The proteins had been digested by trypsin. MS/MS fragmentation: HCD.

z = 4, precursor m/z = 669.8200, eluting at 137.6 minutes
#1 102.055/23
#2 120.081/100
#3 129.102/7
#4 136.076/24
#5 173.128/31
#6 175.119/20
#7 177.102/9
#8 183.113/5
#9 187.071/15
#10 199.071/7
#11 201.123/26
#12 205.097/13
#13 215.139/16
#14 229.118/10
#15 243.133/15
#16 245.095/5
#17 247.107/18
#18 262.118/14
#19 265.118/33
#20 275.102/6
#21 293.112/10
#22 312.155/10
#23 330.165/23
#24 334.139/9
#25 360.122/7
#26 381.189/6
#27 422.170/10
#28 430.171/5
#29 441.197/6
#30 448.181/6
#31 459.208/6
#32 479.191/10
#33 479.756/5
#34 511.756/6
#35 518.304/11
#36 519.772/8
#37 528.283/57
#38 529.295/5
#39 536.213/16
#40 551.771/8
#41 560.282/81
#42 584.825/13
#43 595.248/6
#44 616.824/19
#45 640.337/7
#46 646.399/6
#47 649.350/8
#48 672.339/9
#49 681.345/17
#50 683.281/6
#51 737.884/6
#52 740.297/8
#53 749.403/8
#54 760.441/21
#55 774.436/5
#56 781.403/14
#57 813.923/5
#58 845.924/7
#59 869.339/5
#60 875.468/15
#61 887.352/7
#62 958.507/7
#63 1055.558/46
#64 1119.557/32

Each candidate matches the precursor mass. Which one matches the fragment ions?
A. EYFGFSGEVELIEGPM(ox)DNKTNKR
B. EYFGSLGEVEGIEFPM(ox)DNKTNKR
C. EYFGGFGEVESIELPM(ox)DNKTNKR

The answer is C. Matched b and y ions stand at 9 for A, 9 for B and 15 for C.

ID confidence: secure
Fragment matches:
y1 +R: 175.12
y4 +TNK: 518.30
y5 +K: 646.40
y6 +N: 760.44
y7 +D: 875.47
y8++ +M(ox): 511.76
y9 +P: 1119.56
y9++: 560.28
y10++ +L: 616.82
y11++ +E: 681.35
y12++ +I: 737.88
y13++ +S: 781.40
y14++ +E: 845.92
b2 +EY: 293.11
b8: 887.35
y8-CH4SO: 958.51
y8-CH4SO++: 479.76
y9-CH4SO: 1055.56
y9-CH4SO++: 528.28
y9-NH3++: 551.77
y10-CH4SO++: 584.83
y11-CH4SO++: 649.35
y11-H2O++: 672.34
y13-CH4SO++: 749.40
y14-CH4SO++: 813.92
b2-H2O: 275.10
b3-H2O: 422.17
b4-H2O: 479.19
b5-H2O: 536.21
b6-H2O: 683.28
b7-H2O: 740.30
b8-H2O: 869.34
a1: 102.06
a2: 265.12
int. SI-CO: 173.13
int. FG-CO: 177.10
int. SI-H2O: 183.11
int. GE: 187.07
int. SI: 201.12
int. FG: 205.10
int. IE-CO: 215.14
int. EV: 229.12
int. IE: 243.13
int. PM(ox): 245.10
int. FGG: 262.12
int. ESI-H2O: 312.16
int. ESI: 330.17
int. FGE: 334.14
int. PM(ox)D: 360.12
int. ESIE: 459.21
immonium F: 120.08
immonium Y: 136.08